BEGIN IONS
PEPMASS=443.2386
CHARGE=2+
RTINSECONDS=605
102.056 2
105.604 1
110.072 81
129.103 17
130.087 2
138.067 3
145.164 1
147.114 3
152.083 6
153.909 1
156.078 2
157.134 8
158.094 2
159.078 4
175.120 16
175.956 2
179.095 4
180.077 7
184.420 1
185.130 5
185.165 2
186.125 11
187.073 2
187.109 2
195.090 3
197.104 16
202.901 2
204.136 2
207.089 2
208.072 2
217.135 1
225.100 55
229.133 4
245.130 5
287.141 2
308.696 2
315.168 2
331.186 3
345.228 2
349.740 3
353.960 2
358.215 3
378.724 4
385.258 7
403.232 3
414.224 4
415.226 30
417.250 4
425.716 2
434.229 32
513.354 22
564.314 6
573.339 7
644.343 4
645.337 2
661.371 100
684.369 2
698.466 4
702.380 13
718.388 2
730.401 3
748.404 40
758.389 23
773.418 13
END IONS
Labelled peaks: 175.120 y1 +R; 417.250 y3 +IE; 564.314 y4 +F; 661.371 y5 +P; 331.186 y5^2; 748.404 y6 +S; 225.100 b2 +HS; 158.094 y1-NH3; 644.343 y5-NH3; 207.089 b2-H2O; 197.104 a2; 434.229 precursor-H2O^2; 217.135 internal-PF-CO; 245.130 internal-PF; 358.215 internal-PFI; 102.056 imm(E); 110.072 imm(H)
Candidates:
1. HSPFIER (0.90)
PTMs: none; Elemental formula: C40H60N12O11; Calculated mass: 884.4505 Da; Share of listed intensity explained: 60%; Bonds covered: 5 of 6; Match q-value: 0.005; Protein: Large ribosomal subunit protein bL19 (rplS, A0A4P6HJE3); Residues: 76-82; Observed mass: 884.463 Da; Peptide ends: one end was not made by the enzyme

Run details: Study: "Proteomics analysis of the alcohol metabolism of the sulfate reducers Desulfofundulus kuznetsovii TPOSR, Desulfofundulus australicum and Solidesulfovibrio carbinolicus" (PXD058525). Recorded for this sample: material: cells; genotype: wild type; treatment: electron donor: ethanol; dose: 20 mM; medium: sulfate basal medium with cobalt and vitamin B12; time: mid-exponential phase. The protease used was trypsin. Instrument: Orbitrap Exploris 480, HCD.